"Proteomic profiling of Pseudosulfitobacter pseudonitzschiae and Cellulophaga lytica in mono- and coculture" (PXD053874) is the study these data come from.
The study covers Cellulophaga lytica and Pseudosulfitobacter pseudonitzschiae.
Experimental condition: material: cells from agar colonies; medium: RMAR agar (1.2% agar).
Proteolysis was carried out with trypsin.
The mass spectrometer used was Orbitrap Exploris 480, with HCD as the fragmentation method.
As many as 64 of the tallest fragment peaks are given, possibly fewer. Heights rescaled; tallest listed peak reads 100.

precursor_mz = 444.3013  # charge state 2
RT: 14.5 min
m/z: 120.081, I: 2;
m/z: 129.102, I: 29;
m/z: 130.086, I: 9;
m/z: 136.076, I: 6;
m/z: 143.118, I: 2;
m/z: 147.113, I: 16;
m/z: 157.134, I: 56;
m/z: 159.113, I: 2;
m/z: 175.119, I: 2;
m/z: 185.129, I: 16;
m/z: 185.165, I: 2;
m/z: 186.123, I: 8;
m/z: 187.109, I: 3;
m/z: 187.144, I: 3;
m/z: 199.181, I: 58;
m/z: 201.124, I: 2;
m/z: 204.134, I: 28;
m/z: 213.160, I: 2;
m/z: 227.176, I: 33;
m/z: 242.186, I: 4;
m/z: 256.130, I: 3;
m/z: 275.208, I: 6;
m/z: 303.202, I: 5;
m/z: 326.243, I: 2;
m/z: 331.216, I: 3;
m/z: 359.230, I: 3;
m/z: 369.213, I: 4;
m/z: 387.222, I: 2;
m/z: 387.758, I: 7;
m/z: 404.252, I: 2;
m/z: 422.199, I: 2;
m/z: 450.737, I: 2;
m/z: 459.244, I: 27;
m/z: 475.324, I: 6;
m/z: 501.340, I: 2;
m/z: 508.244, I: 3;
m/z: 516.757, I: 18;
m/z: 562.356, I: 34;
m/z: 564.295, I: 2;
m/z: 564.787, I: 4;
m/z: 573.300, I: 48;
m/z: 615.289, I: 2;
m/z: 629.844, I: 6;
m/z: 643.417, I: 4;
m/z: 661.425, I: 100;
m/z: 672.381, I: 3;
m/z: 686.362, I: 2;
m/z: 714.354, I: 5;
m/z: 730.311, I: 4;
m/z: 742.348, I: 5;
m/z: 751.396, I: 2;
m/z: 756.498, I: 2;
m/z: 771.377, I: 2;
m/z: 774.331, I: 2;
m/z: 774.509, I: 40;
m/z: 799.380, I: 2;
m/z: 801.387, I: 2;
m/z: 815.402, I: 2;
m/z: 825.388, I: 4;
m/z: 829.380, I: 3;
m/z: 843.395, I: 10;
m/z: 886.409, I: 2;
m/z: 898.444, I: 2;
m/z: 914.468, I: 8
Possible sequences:
* ILVSSLKK, 0.99
Formula: C41H78N10O11 | Bond coverage: 6 of 7 | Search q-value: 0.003 | Protein match: Isoprenyl transferase (Celly_1945, F0RD66) | Species: Cellulophaga lytica | Observed mass: 886.588 Da | Residues the ladder does not order: S5-L6
Fragment matches:
129.102  y1-H2O
130.086  y1-NH3
147.113  y1
159.113  internal-VS-CO
185.165  internal-LV-CO
187.109  internal-VS
199.181  a2
201.124  internal-SL
213.160  internal-LV
227.176  b2
242.186  internal-LK
275.208  y2
326.243  b3
331.216  y6++
387.222  internal-LVSS
387.758  y7++
475.324  y4
562.356  y5
643.417  y6-H2O
661.425  y6
756.498  y7-H2O
774.509  y7